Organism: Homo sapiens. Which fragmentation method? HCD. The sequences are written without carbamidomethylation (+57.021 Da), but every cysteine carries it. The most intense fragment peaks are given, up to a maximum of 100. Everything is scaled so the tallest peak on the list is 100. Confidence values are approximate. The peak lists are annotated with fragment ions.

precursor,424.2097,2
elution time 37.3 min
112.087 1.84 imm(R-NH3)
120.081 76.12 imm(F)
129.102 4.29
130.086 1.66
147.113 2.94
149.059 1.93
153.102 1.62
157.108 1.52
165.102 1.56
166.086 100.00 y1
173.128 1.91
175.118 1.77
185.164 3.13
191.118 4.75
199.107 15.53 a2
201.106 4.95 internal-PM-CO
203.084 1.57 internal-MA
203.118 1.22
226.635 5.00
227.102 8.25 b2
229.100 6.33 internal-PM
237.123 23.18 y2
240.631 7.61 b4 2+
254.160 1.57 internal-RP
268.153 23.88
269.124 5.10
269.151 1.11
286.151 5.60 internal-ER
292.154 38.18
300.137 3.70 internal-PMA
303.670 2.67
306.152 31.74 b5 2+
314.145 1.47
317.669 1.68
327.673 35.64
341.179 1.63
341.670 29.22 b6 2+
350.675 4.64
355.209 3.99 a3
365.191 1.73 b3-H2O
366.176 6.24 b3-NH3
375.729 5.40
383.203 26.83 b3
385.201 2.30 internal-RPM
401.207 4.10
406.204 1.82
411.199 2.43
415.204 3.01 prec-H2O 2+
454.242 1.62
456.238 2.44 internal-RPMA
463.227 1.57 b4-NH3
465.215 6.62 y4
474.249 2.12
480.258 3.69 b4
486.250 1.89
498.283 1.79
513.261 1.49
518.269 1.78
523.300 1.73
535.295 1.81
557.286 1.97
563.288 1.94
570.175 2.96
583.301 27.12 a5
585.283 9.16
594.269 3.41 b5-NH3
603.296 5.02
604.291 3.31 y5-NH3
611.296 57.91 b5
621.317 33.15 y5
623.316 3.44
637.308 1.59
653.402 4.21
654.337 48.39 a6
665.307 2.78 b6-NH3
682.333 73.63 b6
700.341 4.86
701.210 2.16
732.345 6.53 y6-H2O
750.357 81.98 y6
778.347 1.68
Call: PERPMAF [very high, 99%]
Modified residues: none
Chemical formula: C38H58N10O10S
Precursor mass error: -1.1 ppm
Bonds covered: 6 of 6
Source protein: cAMP-dependent protein kinase type I-alpha regulatory subunit (PRKAR1A, P10644)
Position in protein: 43-49
Taxon: Homo sapiens
Residues the ladder does not order: none